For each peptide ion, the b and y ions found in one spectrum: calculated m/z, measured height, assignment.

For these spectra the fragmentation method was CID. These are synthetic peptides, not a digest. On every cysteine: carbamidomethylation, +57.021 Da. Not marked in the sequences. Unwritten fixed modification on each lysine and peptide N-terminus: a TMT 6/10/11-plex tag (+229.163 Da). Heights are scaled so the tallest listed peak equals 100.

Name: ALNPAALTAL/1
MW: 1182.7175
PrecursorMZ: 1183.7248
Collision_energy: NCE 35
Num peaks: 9
414.291 8 b2
528.334 42 b3
625.387 8 b4
656.398 5 y7
696.424 33 b5
767.461 75 b6
880.545 100 b7
981.593 72 b8
1052.630 56 b9

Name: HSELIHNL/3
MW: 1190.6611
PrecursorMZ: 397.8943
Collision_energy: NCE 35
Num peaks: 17
132.102 9 y1
227.634 9 b2++
246.145 4 y2
248.648 2 y4++
292.156 18 b3++
348.698 9 b4++
367.229 100 b1
369.711 24 y6++
383.204 40 y3
454.261 13 b2
473.769 22 b6++
496.288 7 y4
530.790 11 b7++
583.304 4 b3
609.372 7 y5
738.414 2 y6
809.472 4 b5

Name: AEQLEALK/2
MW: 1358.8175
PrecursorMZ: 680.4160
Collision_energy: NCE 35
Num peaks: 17
301.207 24 b1
376.276 65 y1
401.765 1 y5++
430.250 60 b2
465.795 1 y6++
489.360 40 y2
530.316 11 y7++
558.308 61 b3
560.397 86 y3
671.393 100 b4
689.440 41 y4
800.435 78 b5
802.524 48 y5
871.472 55 b6
930.582 40 y6
984.556 44 b7
1059.625 30 y7

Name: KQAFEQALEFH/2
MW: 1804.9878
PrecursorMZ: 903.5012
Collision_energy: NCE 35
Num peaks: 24
303.145 3 y2
432.188 2 y3
531.821 3 b5++
545.272 2 y4
587.428 3 b1
595.850 14 b6++
616.309 2 y5
631.369 27 b7++
687.911 19 b8++
715.487 3 b2
744.367 2 y6
752.432 100 b9++
786.524 3 b3
825.966 39 b10++
873.410 2 y7
933.592 3 b4
1020.479 1 y8
1062.635 8 b5
1091.516 1 y9
1190.693 6 b6
1261.730 7 b7
1374.815 9 b8
1503.857 14 b9
1650.926 10 b10

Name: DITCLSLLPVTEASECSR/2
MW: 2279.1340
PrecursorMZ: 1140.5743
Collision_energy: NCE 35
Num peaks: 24
345.197 19 b1
422.182 19 y3
458.281 19 b2
559.329 19 b3
638.256 12 y5
709.293 56 y6
719.360 31 b4
832.444 50 b5
838.336 19 y7
919.476 81 b6
939.384 31 y8
968.479 6 y17++
1032.560 100 b7
1038.452 19 y9
1145.644 31 b8
1248.589 75 y11
1341.765 12 b10
1361.673 31 y12
1448.705 75 y13
1561.789 25 y14
1571.855 6 b12
1721.820 19 y15
1822.867 31 y16
1935.951 19 y17

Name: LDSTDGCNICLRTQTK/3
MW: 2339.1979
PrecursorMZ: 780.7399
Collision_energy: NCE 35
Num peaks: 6
458.281 33 b2
761.388 67 b5
790.416 100 y11++
941.969 67 y14++
999.483 17 y15++
1092.483 83 b8

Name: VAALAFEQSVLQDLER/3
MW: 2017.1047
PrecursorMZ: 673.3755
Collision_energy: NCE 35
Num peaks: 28
304.162 23 y2
329.239 4 b1
330.669 4 y5++
387.211 2 y6++
400.276 6 b2
417.246 13 y3
436.745 2 y7++
471.313 6 b3
480.261 4 y8++
532.273 55 y4
544.291 17 y9++
584.397 13 b4
608.812 13 y10++
655.434 98 b5
660.331 66 y5
682.346 4 y11++
717.865 2 y12++
773.415 100 y6
774.407 34 y13++
802.502 45 b6
872.484 28 y7
931.545 21 b7
959.516 21 y8
1059.604 8 b8
1087.574 6 y9
1216.617 2 y10
1245.704 6 b10
1358.788 2 b11

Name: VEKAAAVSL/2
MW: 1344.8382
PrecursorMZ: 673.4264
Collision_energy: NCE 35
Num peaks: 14
329.239 3 b1
443.792 8 b4++
458.281 4 b2
479.310 31 b5++
514.829 84 b6++
564.363 100 b7++
607.879 50 b8++
815.539 1 b3
886.576 2 b4
888.572 4 y7
957.613 2 b5
1017.614 4 y8
1028.651 3 b6
1127.719 1 b7

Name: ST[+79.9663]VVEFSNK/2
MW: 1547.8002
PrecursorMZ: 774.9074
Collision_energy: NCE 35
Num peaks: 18
317.202 6 b1
376.276 17 y1
476.769 1 y6++
490.319 9 y2
498.216 22 b2
577.351 19 y3
597.285 9 b3
616.810 3 y8++
696.353 39 b4
724.419 35 y4
825.396 18 b5
853.462 44 y5
952.530 63 y6
972.464 7 b6
1051.599 100 y7
1059.496 2 b7
1173.539 4 b8
1232.613 2 y8

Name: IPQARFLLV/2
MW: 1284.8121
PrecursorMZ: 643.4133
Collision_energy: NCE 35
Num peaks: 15
231.170 3 y2
343.254 36 b1
344.254 5 y3
398.256 7 b5++
471.790 4 b6++
491.323 2 y4
528.332 8 b7++
568.366 4 b3
584.874 24 b8++
718.461 2 y6
795.504 2 b5
846.520 1 y7
942.572 6 b6
943.572 100 y8
1055.656 3 b7

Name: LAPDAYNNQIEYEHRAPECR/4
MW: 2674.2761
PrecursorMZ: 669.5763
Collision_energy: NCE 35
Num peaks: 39
335.150 11 y2
343.254 3 b1
394.695 2 y6++
414.291 20 b2
463.225 20 y7++
464.192 4 y3
511.344 1 b3
527.746 5 y8++
529.916 3 y12+++
561.245 7 y4
567.930 17 y13+++
605.945 30 y14+++
626.371 29 b4
632.282 7 y5
660.299 5 y15+++
673.799 12 y10++
682.008 3 b15+++
683.978 4 y16+++
697.408 67 b5
705.687 6 b16+++
722.320 3 y17+++
730.341 100 y11++
738.038 2 b17+++
754.671 3 y18+++
778.350 1 y19+++
781.052 12 b18+++
794.370 30 y12++
834.395 5 b19+++
851.392 51 y13++
860.472 31 b6
908.413 47 y14++
925.442 4 y7
944.457 1 b14++
974.514 10 b7
989.945 4 y15++
1025.463 1 y16++
1088.557 2 b8
1216.616 2 b9
1217.548 2 y9